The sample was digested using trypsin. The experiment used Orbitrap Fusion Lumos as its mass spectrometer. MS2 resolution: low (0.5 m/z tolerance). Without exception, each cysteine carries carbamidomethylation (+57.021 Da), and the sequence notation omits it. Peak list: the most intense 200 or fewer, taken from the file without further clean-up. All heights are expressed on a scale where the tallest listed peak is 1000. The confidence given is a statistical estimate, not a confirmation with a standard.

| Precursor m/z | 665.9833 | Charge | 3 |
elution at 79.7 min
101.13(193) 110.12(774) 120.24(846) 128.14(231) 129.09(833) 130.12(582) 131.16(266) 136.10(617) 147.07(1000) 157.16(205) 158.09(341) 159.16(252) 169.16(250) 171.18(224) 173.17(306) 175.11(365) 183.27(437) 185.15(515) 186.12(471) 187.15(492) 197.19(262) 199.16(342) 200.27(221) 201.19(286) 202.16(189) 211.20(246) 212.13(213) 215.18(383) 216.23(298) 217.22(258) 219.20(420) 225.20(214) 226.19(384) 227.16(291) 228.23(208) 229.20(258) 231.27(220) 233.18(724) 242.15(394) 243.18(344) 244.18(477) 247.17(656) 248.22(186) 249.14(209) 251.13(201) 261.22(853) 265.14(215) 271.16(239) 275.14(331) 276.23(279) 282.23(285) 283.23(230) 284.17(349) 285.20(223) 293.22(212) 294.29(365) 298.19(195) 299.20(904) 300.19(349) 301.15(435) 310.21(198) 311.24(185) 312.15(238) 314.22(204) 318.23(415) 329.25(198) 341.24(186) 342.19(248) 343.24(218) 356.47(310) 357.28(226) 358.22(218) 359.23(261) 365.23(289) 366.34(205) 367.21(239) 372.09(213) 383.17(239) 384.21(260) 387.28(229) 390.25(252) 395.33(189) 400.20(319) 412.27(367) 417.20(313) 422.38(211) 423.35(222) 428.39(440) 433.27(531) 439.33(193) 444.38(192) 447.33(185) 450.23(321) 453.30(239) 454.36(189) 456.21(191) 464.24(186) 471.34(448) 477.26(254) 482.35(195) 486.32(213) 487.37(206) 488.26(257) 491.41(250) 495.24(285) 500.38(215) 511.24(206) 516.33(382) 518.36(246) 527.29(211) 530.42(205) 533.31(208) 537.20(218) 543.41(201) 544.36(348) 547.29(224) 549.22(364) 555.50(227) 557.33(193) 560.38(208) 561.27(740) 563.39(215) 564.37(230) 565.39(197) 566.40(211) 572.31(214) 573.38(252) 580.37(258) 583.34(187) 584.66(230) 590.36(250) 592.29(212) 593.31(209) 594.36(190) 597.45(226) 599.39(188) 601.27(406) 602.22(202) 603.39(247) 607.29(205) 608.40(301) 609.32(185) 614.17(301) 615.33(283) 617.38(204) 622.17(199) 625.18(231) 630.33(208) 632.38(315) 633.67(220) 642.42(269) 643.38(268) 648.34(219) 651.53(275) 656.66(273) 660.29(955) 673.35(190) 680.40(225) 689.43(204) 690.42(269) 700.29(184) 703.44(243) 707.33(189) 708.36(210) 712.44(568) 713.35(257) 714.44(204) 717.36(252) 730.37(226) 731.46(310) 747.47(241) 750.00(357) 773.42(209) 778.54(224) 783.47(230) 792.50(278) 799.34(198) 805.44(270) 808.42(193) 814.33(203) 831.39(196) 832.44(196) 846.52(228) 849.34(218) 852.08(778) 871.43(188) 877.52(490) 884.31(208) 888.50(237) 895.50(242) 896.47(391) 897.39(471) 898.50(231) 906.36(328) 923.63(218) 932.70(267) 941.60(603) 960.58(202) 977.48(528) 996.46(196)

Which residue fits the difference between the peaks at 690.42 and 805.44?
Spacing 115.02 -> aspartate (D), residue mass 115.03.

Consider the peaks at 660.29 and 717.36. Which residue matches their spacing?
The distance between the peaks is 57.07, which fits the residue mass of glycine (G), 57.02.

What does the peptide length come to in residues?
Number of residues: 18.

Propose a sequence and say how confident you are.
NALIDYDTLPYGDQVGNQ
Reliability: firm

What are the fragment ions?
129.09 y1-H2O | 136.10 Imm-Y | 147.07 y1 | 158.09 a2 | 261.22 y2 | 271.16 a3 | 299.20 b3 | 318.23 y3 | 412.27 b4 | 417.20 y4 | 527.29 b5 or y5-H2O | 660.29 y6 | 690.42 b6 | 717.36 y7 | 805.44 b7 | 906.36 b8 | 977.48 y9

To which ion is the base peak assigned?
The peak at m/z 147.07 is assigned to y1, which represents the last residue (Q), charge 1+.

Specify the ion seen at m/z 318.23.
The ion at m/z 318.23 is y3, corresponding to the last 3 residues (GNQ), charge 1+.